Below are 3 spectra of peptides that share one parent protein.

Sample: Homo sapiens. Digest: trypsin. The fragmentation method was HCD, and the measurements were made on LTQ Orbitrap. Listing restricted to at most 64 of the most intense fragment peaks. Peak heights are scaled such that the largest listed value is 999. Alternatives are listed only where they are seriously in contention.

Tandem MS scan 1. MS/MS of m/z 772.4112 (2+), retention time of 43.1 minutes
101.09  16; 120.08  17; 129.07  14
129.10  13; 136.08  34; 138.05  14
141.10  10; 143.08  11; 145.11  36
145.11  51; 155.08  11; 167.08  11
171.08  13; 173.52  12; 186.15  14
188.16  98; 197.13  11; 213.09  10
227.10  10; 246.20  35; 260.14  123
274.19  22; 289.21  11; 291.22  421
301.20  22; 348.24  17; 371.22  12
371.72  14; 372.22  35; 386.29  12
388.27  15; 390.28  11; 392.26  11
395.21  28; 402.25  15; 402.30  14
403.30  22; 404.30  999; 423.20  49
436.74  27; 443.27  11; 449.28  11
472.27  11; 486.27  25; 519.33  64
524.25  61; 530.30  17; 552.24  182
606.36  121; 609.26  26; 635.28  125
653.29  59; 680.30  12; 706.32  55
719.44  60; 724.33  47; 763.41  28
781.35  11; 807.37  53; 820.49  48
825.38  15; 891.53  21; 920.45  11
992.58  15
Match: [iTRAQ4plex]-DYETATLSDIK[iTRAQ4plex] (confidence 99%)
Ion assignments:
101.09  16 [unknown]; 120.08  17 [unknown]; 129.07  14 [unknown]
129.10  13 [unknown]; 136.08  34 [Imm-Y]; 138.05  14 [unknown]
141.10  10 [unknown]; 143.08  11 [unknown]; 145.11  36 [unknown]
145.11  51 [unknown]; 155.08  11 [unknown]; 167.08  11 [unknown]
171.08  13 [unknown]; 173.52  12 [unknown]; 186.15  14 [unknown]
188.16  98 [unknown]; 197.13  11 [unknown]; 213.09  10 [unknown]
227.10  10 [unknown]; 246.20  35 [unknown]; 260.14  123 [b1]
274.19  22 [y1-NH3]; 289.21  11 [unknown]; 291.22  421 [y1]
301.20  22 [unknown]; 348.24  17 [unknown]; 371.22  12 [unknown]
371.72  14 [unknown]; 372.22  35 [unknown]; 386.29  12 [y2-H2O]
388.27  15 [unknown]; 390.28  11 [unknown]; 392.26  11 [unknown]
395.21  28 [a2]; 402.25  15 [unknown]; 402.30  14 [unknown]
403.30  22 [unknown]; 404.30  999 [y2]; 423.20  49 [b2]
436.74  27 [unknown]; 443.27  11 [unknown]; 449.28  11 [unknown]
472.27  11 [unknown]; 486.27  25 [unknown]; 519.33  64 [y3]
524.25  61 [a3]; 530.30  17 [unknown]; 552.24  182 [b3]
606.36  121 [y4]; 609.26  26 [unknown]; 635.28  125 [b4-H2O]
653.29  59 [b4]; 680.30  12 [unknown]; 706.32  55 [b5-H2O]
719.44  60 [y5]; 724.33  47 [b5]; 763.41  28 [p-H2O^2+]
781.35  11 [unknown]; 807.37  53 [b6-H2O]; 820.49  48 [y6]
825.38  15 [b6]; 891.53  21 [y7]; 920.45  11 [b7-H2O]
992.58  15 [y8]

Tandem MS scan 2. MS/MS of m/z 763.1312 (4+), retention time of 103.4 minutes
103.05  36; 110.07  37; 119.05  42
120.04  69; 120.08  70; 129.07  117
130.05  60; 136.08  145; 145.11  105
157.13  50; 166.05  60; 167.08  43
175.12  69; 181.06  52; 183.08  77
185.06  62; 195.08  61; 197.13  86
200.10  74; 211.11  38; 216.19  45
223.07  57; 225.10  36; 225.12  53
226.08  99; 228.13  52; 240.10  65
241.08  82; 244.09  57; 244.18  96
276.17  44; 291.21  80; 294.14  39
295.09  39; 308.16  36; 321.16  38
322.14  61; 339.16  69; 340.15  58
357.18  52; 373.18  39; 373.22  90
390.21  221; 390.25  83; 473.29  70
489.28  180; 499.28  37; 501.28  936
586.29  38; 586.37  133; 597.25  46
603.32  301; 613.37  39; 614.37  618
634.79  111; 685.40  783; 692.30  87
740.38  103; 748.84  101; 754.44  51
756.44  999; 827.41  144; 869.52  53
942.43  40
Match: [iTRAQ4plex]-VEQIAAIAQELNELDYYDSHNVNTR (confidence 99%)
Ion assignments:
103.05  36 [unknown]; 110.07  37 [Imm-H]; 119.05  42 [unknown]
120.04  69 [unknown]; 120.08  70 [unknown]; 129.07  117 [unknown]
130.05  60 [unknown]; 136.08  145 [Imm-Y]; 145.11  105 [unknown]
157.13  50 [unknown]; 166.05  60 [unknown]; 167.08  43 [unknown]
175.12  69 [y1]; 181.06  52 [unknown]; 183.08  77 [unknown]
185.06  62 [unknown]; 195.08  61 [unknown]; 197.13  86 [unknown]
200.10  74 [int AQ]; 211.11  38 [unknown]; 216.19  45 [a1]
223.07  57 [unknown]; 225.10  36 [int SH]; 225.12  53 [unknown]
226.08  99 [int NE-H2O]; 228.13  52 [int LN]; 240.10  65 [unknown]
241.08  82 [unknown]; 244.09  57 [int NE]; 244.18  96 [b1]
276.17  44 [y2]; 291.21  80 [unknown]; 294.14  39 [unknown]
295.09  39 [unknown]; 308.16  36 [unknown]; 321.16  38 [unknown]
322.14  61 [unknown]; 339.16  69 [int ELN-H2O]; 340.15  58 [unknown]
357.18  52 [int ELN]; 373.18  39 [y3-NH3]; 373.22  90 [b2]
390.21  221 [y3]; 390.25  83 [unknown]; 473.29  70 [a3]
489.28  180 [y4]; 499.28  37 [unknown]; 501.28  936 [b3]
586.29  38 [y5-NH3]; 586.37  133 [a4]; 597.25  46 [unknown]
603.32  301 [y5]; 613.37  39 [unknown]; 614.37  618 [b4]
634.79  111 [y10^2+]; 685.40  783 [b5]; 692.30  87 [y11^2+]
740.38  103 [y6]; 748.84  101 [y12^2+]; 754.44  51 [unknown]
756.44  999 [b6]; 827.41  144 [y7]; 869.52  53 [b7]
942.43  40 [y8]

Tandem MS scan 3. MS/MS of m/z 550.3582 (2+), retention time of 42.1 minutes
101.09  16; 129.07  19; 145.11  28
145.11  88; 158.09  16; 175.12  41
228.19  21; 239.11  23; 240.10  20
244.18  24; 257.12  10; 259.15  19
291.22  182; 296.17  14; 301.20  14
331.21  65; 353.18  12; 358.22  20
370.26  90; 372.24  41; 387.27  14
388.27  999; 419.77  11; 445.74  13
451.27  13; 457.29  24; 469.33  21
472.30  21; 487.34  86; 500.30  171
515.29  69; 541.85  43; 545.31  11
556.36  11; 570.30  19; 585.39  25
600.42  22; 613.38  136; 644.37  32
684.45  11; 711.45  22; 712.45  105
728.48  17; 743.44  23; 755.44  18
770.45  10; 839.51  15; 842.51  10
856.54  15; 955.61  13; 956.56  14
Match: [iTRAQ4plex]-VQQLVPK[iTRAQ4plex] (confidence 99%)
Ion assignments:
101.09  16 [unknown]; 129.07  19 [unknown]; 145.11  28 [unknown]
145.11  88 [unknown]; 158.09  16 [unknown]; 175.12  41 [unknown]
228.19  21 [unknown]; 239.11  23 [unknown]; 240.10  20 [unknown]
244.18  24 [b1]; 257.12  10 [int QQ]; 259.15  19 [unknown]
291.22  182 [y1]; 296.17  14 [unknown]; 301.20  14 [unknown]
331.21  65 [unknown]; 353.18  12 [unknown]; 358.22  20 [unknown]
370.26  90 [y2-H2O]; 372.24  41 [b2]; 387.27  14 [unknown]
388.27  999 [y2]; 419.77  11 [unknown]; 445.74  13 [unknown]
451.27  13 [unknown]; 457.29  24 [unknown]; 469.33  21 [y3-H2O]
472.30  21 [a3]; 487.34  86 [y3]; 500.30  171 [b3]
515.29  69 [unknown]; 541.85  43 [p-NH3^2+]; 545.31  11 [unknown]
556.36  11 [unknown]; 570.30  19 [unknown]; 585.39  25 [a4]
600.42  22 [y4]; 613.38  136 [b4]; 644.37  32 [unknown]
684.45  11 [a5]; 711.45  22 [y5-NH3]; 712.45  105 [b5]
728.48  17 [y5]; 743.44  23 [unknown]; 755.44  18 [unknown]
770.45  10 [unknown]; 839.51  15 [y6-NH3]; 842.51  10 [unknown]
856.54  15 [y6]; 955.61  13 [unknown]; 956.56  14 [unknown]

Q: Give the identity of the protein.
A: Alpha-actinin-4 (ACTN4, O43707).

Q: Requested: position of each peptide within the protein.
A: DYETATLSDIK (440-450), VEQIAAIAQELNELDYYDSHNVNTR (470-494), VQQLVPK (626-632).

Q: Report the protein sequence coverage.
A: The peptides cover 43 of the 911 residues, i.e. 5%.